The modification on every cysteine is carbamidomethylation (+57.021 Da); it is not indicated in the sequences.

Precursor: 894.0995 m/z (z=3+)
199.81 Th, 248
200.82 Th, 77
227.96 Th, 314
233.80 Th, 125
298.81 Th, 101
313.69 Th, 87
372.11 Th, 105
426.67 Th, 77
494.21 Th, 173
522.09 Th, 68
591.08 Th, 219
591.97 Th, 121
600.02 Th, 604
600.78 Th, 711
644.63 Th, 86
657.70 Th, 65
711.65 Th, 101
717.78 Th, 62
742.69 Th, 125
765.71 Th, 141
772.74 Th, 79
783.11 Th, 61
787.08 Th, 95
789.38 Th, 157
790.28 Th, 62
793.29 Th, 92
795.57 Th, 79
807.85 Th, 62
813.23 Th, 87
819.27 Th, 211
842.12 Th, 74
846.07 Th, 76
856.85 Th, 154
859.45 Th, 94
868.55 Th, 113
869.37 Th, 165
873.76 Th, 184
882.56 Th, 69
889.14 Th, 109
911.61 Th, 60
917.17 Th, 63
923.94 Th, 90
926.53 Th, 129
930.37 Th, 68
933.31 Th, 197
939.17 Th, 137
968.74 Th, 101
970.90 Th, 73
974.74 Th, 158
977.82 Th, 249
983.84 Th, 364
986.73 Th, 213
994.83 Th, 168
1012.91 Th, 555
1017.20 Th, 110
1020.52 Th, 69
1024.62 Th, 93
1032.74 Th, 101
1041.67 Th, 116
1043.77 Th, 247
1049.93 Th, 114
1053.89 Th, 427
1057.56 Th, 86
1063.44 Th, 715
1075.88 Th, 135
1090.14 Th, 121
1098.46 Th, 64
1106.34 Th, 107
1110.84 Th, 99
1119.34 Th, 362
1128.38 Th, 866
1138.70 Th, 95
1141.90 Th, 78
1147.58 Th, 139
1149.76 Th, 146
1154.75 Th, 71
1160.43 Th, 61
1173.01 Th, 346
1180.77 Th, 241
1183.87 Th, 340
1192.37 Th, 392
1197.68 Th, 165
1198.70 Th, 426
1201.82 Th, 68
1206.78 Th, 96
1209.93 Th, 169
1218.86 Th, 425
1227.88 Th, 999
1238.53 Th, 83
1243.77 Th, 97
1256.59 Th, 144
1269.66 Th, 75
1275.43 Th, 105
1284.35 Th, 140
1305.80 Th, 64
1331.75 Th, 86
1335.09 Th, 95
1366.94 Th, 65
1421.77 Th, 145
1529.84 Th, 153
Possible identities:
1. ILAQMTGTEYMQDPDEDALRRAR, 0.99
Chemical formula: C111H182N34O39S2 | Error: +0.8 ppm | Bonds covered: 12 of 22 | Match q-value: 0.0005 | Protein match: LIM domain-binding protein 3 isoform X23 (LDB3, A0A6J0UQU4) | Protein's organism: Pogona vitticeps | Residues whose order the peaks leave open: M5-G7, M11-Q12, P14-D15, E16-D17, A18-R23
Peak annotations:
742.69 → y6
986.73 → y8
1198.70 → y10
600.02 → y10++
657.70 → y11++
787.08 → y13++
868.55 → y14++
933.31 → y15++
983.84 → y16++
1128.38 → y19++
1192.37 → y20++
1227.88 → y21++
1284.35 → y22++

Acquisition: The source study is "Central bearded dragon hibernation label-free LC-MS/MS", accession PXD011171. Organism of origin: Pogona vitticeps. Enzyme used for proteolysis: trypsin. Instrument of acquisition: Orbitrap Fusion Lumos. Fragment masses are of low resolution, good to about 0.5 m/z.